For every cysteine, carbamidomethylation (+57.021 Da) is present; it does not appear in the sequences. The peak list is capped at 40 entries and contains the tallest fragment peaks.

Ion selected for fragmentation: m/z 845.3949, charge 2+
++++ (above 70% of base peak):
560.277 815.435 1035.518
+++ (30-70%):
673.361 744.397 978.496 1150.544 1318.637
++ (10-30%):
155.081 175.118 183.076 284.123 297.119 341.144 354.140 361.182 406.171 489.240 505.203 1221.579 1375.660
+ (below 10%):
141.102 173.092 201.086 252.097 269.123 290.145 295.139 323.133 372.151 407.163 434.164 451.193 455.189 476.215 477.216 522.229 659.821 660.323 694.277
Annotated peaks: y1 +R = 175.118; y2 +D = 290.145; y3 +A = 361.182; y4 +Q = 489.240; y5 +A = 560.277; y6 +I = 673.361; y7 +A = 744.397; y8 +A = 815.435; y9 +Y = 978.496; y10 +G = 1035.518; y11 +D = 1150.544; y12 +A = 1221.579; y13 +P = 1318.637; y13^2 = 659.821; y14 +G = 1375.660; b2 +EA = 201.086; b4 +NG = 372.151; b2-H2O = 183.076; b3-H2O = 297.119; b4-H2O = 354.140; b5-H2O = 451.193; b6-H2O = 522.229; b8-H2O = 694.277; a2 = 173.092; int. GP = 155.081; int. NGP = 269.123; int. PAD = 284.123; int. GPAD = 341.144; y13^2 13C = 660.323
Sequence: EANGPADGYAAIAQADR, probability 0.99
Modified residues: none; Molecular formula: C70H108N22O27; Mass error: -0.1 ppm; Share of listed intensity explained: 89%; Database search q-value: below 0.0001; Precursor neutral mass: 1688.775 Da

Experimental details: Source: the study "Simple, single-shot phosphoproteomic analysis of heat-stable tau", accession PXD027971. Species in the dataset: Macaca mulatta and Rattus norvegicus. Conditions of this sample: material: dorsolateral prefrontal cortex; time: 19.5 years of age; age group: aged, low tau phosphorylation; extract: heat-stable fraction, total lysate (unenriched). The proteins underwent trypsin digestion. MS instrument: Q Exactive.